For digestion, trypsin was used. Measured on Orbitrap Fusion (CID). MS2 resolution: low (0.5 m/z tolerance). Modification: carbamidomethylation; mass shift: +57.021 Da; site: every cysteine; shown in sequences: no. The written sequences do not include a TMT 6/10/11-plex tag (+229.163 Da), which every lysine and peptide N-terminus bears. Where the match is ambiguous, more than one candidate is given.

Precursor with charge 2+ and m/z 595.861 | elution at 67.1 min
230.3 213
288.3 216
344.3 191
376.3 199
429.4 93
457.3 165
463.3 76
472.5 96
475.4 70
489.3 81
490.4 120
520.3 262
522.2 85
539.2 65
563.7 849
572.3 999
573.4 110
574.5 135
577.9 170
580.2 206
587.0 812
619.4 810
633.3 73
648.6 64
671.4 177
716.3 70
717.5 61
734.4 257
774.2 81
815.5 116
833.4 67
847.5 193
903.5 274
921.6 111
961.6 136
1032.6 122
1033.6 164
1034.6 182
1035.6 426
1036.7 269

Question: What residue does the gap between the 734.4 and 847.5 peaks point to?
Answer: gap=113.1; residue=leucine or isoleucine (L/I); residue mass=113.1

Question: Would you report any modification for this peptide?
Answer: Negative.

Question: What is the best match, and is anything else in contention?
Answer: NLDVGSK
Match probability: 99%
Other contenders: -

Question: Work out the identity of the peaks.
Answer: b(1) (344.3); y(1) (376.3); a(2) (429.4); b(2) (457.3); y(2) (463.3); y(3) (520.3); b(3) (572.3); b(3) M+1 (573.4); p-H2O++ (587.0); y(4) (619.4); b(4) (671.4); y(5)-H2O (716.3); y(5) (734.4); b(6) (815.5); y(6) (847.5)

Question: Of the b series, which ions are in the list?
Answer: b1, b2, b3, b4 and b6.